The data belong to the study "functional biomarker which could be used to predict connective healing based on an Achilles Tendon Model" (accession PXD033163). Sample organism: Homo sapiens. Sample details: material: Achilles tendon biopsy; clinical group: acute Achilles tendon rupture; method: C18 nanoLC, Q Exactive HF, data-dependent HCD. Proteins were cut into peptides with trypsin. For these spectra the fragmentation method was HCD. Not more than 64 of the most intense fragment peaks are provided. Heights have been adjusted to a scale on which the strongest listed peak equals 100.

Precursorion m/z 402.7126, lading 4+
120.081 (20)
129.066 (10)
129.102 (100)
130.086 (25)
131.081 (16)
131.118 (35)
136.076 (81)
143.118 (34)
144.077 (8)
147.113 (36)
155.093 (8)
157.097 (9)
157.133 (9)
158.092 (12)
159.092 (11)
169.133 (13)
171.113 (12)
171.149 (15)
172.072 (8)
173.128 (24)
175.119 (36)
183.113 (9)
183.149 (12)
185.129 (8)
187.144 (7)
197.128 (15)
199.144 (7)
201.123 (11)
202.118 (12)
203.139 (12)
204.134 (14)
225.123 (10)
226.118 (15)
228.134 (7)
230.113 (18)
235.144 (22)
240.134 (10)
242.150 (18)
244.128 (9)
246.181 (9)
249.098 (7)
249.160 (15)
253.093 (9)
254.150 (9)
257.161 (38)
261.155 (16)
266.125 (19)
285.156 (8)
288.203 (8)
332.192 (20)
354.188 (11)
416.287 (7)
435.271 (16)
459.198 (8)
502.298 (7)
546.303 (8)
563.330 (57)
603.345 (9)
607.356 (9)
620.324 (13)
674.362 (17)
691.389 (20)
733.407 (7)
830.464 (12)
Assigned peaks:
147.113,y1 +K
261.155,y2 +N
131.081,y2^2
332.192,y3 +A
502.298,y5 +GL
266.125,b2 +HQ
129.102,y1-H2O
130.086,y1-NH3
244.128,y2-NH3
249.098,b2-NH3
242.150,int. GLA
136.076,immonium Y
Match: HQAQIDHYLGLANK (confidence 90%)
Error: -0.2 ppm | Explained intensity: 32% | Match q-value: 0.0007